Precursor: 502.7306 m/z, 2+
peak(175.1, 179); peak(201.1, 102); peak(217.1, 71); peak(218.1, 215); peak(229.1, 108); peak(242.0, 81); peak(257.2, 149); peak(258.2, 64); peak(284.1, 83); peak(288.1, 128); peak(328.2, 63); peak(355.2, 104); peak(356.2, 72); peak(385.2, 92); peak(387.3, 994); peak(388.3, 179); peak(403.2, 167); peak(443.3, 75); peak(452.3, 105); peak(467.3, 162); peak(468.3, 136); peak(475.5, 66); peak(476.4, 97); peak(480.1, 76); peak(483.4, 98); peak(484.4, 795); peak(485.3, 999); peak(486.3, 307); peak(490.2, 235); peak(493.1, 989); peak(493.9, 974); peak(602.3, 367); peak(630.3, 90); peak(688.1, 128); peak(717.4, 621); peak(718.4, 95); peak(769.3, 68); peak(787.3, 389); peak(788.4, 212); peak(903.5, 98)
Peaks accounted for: 218.1 -> y2+, 602.3 -> y6+, 717.4 -> y7+, 788.4 -> y8+, 903.5 -> y9+, 452.3 -> y9++, 217.1 -> b2+, 288.1 -> b3+, 403.2 -> b4+, 787.3 -> b8+, 201.1 -> y2-NH3+, 443.3 -> y9-H2O++, 385.2 -> b4-H2O+, 769.3 -> b8-H2O+, 718.4 -> y7+ isotope
Peptide call: TN(+0.98)ADTPADAK [almost certain, 99%]
Precursor error: +0.8 ppm
Matched intensity: 28%
Backbone bonds with an ion: 5 of 9
Precursor neutral mass: 1003.447 Da
Residues the ladder does not order: T5-D8, A9-K10

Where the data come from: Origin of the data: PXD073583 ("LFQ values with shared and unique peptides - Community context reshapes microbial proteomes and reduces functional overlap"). enzyme=trypsin. The method of fragmentation was CID. Fragments were measured at unit resolution, so match them within 0.5 m/z.